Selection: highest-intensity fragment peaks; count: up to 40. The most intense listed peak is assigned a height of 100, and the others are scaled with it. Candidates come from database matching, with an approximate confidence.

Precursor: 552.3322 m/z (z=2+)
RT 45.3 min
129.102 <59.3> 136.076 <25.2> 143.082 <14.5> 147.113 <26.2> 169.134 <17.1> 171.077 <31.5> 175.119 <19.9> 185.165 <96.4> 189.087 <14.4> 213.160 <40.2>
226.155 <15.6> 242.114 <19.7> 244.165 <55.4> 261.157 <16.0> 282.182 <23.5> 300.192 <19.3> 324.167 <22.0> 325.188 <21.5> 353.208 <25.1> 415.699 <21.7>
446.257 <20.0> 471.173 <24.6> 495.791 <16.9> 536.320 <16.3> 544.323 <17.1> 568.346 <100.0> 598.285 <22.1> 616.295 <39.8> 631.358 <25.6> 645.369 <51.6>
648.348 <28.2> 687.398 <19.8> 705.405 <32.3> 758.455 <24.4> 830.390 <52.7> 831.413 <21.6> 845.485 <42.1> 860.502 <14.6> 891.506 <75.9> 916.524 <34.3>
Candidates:
- IVSVHPVGAPK	0.99
Cleavages seen: 7 of 10 | From protein: DUF1907 domain-containing protein (101745847, A0A8R2QUA0) | Protein positions: 162-172 | Protein's organism: Bombyx mori | Precursor neutral mass: 1102.650 Da | Residues whose order the peaks leave open: P6-A9
Labelled peaks:
  129.102 y1-H2O
  147.113 y1
  185.165 a2
  213.160 b2
  226.155 y2-H2O
  244.165 y2
  282.182 b3-H2O
  300.192 b3
  324.167 int. SVH
  325.188 int. PVGA
  353.208 y7(2+)
  446.257 y9(2+)
  495.791 y10(2+)
  536.320 b5
  568.346 y6
  705.405 y7
  860.502 b9
  891.506 y9

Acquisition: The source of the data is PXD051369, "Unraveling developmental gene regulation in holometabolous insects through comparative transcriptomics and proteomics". Sample from Bombyx mori. Sample details: material: whole animal; time: egg, freshly laid (white); stage: egg. Proteolysis: trypsin. MS2 spectra: HCD, acquired on Orbitrap Exploris 480.